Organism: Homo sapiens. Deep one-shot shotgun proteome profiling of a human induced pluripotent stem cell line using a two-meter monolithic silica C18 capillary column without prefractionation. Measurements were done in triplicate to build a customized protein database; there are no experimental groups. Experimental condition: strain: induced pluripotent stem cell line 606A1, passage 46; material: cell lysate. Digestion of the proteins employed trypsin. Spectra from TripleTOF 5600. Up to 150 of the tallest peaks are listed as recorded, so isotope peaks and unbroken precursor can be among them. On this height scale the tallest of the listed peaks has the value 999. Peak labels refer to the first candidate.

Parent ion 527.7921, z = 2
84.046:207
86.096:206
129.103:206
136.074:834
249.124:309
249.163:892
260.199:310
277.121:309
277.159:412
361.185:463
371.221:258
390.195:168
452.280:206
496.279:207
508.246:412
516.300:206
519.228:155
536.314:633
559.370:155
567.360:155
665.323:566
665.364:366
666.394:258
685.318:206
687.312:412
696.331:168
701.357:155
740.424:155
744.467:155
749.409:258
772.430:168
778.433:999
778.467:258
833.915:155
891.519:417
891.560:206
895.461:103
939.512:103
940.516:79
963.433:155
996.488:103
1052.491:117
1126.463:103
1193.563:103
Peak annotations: immonium E-H2O = 84.046 | immonium L/I = 86.096 | y1-H2O = 129.103 | immonium Y = 136.074 | int EF-CO = 249.124 | a2 = 249.163 | y2 = 260.199 | int EF = 277.121 | b2 = 277.159 | y4 = 536.314 | y5 = 665.364 | y6 = 778.433 | y7 = 891.519
Match: YLIEFELK (prob. 0.99)
PTMs: none | Error: -4.7 ppm | Matched intensity: 49% | Bond coverage: 5 of 7 | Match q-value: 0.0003 | Protein: GTPase-activating protein and VPS9 domain-containing protein 1 (GAPVD1, Q14C86) | Observed mass: 1053.570 Da | Residues whose order the peaks leave open: F5-E6, L7-K8